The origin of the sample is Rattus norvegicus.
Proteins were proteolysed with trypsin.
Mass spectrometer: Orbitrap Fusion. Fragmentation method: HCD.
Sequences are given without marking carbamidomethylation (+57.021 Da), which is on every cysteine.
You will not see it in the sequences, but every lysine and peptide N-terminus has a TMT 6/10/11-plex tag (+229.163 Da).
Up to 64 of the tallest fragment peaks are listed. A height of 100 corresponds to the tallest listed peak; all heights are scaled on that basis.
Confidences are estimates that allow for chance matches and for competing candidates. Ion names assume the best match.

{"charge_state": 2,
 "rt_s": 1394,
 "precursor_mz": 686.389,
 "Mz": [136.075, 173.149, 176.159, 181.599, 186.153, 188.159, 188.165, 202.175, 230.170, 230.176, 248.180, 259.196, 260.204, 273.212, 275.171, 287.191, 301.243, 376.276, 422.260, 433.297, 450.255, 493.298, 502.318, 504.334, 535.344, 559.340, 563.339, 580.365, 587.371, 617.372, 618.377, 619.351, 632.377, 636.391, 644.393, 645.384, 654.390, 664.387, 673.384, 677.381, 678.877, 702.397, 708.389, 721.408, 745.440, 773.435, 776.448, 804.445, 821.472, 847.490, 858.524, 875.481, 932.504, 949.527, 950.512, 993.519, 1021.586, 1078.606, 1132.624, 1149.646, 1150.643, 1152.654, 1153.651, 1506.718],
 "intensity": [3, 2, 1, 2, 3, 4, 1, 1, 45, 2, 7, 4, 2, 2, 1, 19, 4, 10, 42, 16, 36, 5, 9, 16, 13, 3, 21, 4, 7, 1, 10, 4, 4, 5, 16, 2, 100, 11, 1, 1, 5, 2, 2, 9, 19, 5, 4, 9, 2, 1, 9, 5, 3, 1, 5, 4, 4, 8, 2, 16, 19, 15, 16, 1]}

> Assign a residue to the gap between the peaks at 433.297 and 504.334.
Measured gap 71.037 versus residue mass 71.037: a match to alanine (A).

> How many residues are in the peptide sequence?
It contains 9 residues.

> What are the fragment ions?
376.276 y1
433.297 y2
504.334 y3
708.389 y5
287.191 b1
450.255 b2
563.339 b3
664.387 b4
721.408 b5
587.371 y4-CH4SO
644.393 y5-CH4SO
745.440 y6-CH4SO
858.524 y7-CH4SO
1021.586 y8-CH4SO
804.445 b6-CH4SO
875.481 b7-CH4SO
932.504 b8-CH4SO
259.196 a1
422.260 a2
535.344 a3
636.391 a4
654.390 precursor-CH4SO++
677.381 precursor-H2O++
136.075 immonium Y
230.170 intact tag

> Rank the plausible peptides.
GYLTGM[+15.9949]AGK
Confidence: secure
Other contenders: none

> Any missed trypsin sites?
Missed cleavages: none.

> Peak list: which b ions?
b1, b2, b3, b4 and b5.

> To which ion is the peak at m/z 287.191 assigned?
Peak m/z 287.191 -> b1: the first residue (G), charge 1+.